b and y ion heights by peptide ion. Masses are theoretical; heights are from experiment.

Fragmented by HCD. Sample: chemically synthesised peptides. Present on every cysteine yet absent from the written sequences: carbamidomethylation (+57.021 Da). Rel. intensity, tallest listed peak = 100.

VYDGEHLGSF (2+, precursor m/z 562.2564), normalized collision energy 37
166.086 : 64.5 = y1
253.118 : 23.7 = y2
263.139 : 25.3 = b2
378.166 : 6.8 = b3
423.224 : 5.6 = y4
560.283 : 78.7 = y5
701.289 : 7.7 = b6
746.347 : 44.2 = y7
861.374 : 100.0 = y8
1024.437 : 49.6 = y9

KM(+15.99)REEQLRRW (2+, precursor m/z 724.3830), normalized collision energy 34
205.097 : 0.6 = y1
361.198 : 15.4 = y2
432.239 : 2.8 = b3
444.246 : 1.0 = y6^2+
517.299 : 1.5 = y3
544.287 : 2.8 = b8^2+
586.818 : 10.3 = y8^2+
622.338 : 100.0 = b9^2+
630.383 : 1.0 = y4
660.336 : 1.4 = y9^2+
690.324 : 3.3 = b5
758.442 : 5.0 = y5
887.485 : 4.1 = y6
931.467 : 0.9 = b7
1016.527 : 2.8 = y7
1087.568 : 1.7 = b8

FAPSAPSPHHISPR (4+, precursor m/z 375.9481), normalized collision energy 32
175.119 : 13.8 = y1
219.113 : 18.6 = b2
272.172 : 20.5 = y2
281.824 : 1.7 = y7^3+
305.177 : 32.8 = y5^2+
316.166 : 2.2 = b3
343.186 : 3.4 = y9^3+
359.204 : 39.3 = y3
373.706 : 52.4 = y6^2+
403.198 : 4.7 = b4
422.233 : 47.1 = y7^2+
428.227 : 1.1 = y12^3+
465.749 : 13.2 = y8^2+
472.288 : 58.3 = y4
474.235 : 4.4 = b5
514.275 : 24.3 = y9^2+
549.794 : 5.7 = y10^2+
593.310 : 8.6 = y11^2+
609.347 : 100.0 = y5
746.406 : 18.4 = y6
843.458 : 24.8 = y7
930.490 : 10.6 = y8
1027.543 : 5.7 = y9

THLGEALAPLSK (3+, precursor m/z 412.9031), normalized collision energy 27
147.113 : 5.9 = y1
222.644 : 41.6 = y4^2+
234.145 : 36.3 = y2
239.114 : 15.2 = b2
258.163 : 6.5 = y5^2+
269.635 : 1.3 = b5^2+
305.153 : 3.2 = b6^2+
314.705 : 0.7 = y6^2+
347.229 : 16.0 = y3
352.198 : 14.1 = b3
361.695 : 2.5 = b7^2+
409.219 : 5.4 = b4
444.282 : 100.0 = y4
515.319 : 53.7 = y5
538.262 : 24.4 = b5
609.299 : 94.1 = b6
628.403 : 11.5 = y6
699.440 : 2.7 = y7
722.383 : 36.9 = b7
793.420 : 5.1 = b8

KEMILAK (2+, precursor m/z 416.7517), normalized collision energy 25
147.113 : 57.6 = y1
218.150 : 37.7 = y2
258.145 : 8.0 = b2
331.234 : 22.5 = y3
389.185 : 1.2 = b3
444.318 : 10.9 = y4
502.269 : 13.8 = b4
575.359 : 53.9 = y5
615.353 : 22.8 = b5
686.391 : 32.1 = b6
704.401 : 100.0 = y6